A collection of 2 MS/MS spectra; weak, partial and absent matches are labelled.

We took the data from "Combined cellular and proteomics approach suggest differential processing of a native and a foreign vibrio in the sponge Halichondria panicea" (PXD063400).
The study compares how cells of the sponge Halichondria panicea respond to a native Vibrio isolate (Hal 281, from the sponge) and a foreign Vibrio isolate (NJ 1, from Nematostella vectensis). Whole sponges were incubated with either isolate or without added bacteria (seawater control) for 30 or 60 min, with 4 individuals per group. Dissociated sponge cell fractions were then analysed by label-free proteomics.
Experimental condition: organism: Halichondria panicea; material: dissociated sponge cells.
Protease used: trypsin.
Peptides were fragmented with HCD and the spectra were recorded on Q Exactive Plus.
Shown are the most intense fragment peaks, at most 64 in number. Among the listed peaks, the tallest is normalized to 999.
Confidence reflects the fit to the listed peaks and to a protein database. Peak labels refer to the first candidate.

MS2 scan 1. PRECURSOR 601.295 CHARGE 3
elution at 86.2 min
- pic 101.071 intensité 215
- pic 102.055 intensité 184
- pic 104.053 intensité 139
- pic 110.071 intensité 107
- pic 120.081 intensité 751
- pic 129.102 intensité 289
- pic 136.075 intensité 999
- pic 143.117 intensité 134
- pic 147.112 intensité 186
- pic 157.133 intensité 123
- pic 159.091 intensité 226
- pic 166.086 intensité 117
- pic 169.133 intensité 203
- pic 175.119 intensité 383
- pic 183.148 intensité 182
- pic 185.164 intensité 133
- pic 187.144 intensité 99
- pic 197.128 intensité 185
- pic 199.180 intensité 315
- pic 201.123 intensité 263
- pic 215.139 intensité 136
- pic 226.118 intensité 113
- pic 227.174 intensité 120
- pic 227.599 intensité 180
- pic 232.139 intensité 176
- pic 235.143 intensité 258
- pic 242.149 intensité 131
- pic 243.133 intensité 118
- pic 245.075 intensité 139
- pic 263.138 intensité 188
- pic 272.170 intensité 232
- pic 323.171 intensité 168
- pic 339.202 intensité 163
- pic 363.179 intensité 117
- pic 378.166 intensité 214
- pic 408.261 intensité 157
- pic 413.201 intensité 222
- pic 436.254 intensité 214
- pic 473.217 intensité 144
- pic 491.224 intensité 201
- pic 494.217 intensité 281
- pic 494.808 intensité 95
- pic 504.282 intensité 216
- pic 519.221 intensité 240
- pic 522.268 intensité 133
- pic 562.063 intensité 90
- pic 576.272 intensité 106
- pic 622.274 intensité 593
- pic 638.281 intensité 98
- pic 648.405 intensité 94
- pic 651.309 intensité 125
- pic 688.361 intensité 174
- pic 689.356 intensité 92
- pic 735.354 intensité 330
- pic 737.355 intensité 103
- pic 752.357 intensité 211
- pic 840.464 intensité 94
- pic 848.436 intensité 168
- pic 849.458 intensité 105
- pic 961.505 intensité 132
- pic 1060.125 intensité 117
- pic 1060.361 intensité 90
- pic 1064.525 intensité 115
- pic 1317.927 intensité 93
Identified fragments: 175.119 (y1+), 232.139 (y2+), 363.179 (y3+), 494.217 (y4+), 622.274 (y5+), 735.354 (y6+), 263.138 (b2+), 378.166 (b3+), 638.281 (b5+), 235.143 (a2+), 101.071 (imm(Q)), 104.053 (imm(M)), 136.075 (imm(Y))
Proposed peptide: YVDYPITDVLQMMGR with an M+1 precursor (firm)
Matched intensity: 32%
Cleavages seen: 9 of 14
Precursor neutral mass: 1800.863 Da (M+1 peak)

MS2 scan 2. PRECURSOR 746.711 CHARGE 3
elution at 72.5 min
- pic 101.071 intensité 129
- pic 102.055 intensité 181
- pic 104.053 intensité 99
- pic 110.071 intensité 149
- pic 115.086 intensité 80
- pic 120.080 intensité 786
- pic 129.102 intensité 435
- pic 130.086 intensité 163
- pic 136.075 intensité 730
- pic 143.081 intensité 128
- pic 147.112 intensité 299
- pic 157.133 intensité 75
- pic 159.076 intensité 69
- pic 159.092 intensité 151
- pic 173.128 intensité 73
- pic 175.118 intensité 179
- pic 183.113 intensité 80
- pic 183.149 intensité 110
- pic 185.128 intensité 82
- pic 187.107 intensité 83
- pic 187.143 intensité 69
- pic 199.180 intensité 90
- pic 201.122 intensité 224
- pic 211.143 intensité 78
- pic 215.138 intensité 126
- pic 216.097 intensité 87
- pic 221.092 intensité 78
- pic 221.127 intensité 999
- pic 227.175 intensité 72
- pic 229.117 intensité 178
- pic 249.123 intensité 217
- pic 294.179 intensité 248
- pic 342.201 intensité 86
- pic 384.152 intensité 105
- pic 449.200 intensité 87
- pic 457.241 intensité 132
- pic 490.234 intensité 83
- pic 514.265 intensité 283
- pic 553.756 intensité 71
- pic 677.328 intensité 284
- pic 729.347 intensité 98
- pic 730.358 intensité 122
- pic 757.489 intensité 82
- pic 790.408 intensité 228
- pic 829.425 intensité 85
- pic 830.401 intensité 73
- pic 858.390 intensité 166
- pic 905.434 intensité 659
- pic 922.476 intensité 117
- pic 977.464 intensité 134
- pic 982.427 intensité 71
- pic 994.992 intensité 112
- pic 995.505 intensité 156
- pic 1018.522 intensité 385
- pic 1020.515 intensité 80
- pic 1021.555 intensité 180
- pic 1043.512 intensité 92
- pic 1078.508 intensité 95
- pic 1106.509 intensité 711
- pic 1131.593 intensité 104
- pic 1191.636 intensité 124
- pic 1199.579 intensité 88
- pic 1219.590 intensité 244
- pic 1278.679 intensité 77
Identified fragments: 175.118 (y1+), 905.434 (y7+), 1018.522 (y8+), 1131.593 (y9+), 229.117 (b2+), 977.464 (b8+), 1106.509 (b9+), 553.756 (b9++), 1219.590 (b10+), 201.122 (a2+), 1078.508 (a9+), 102.055 (imm(E)), 104.053 (imm(M)), 110.071 (imm(H)), 120.080 (imm(F)), 136.075 (imm(Y))
Proposed peptide: LDMFKNMPEILYHITTDR with an M+1 precursor (speculative)
Precursor neutral mass: 2237.111 Da (M+1 peak)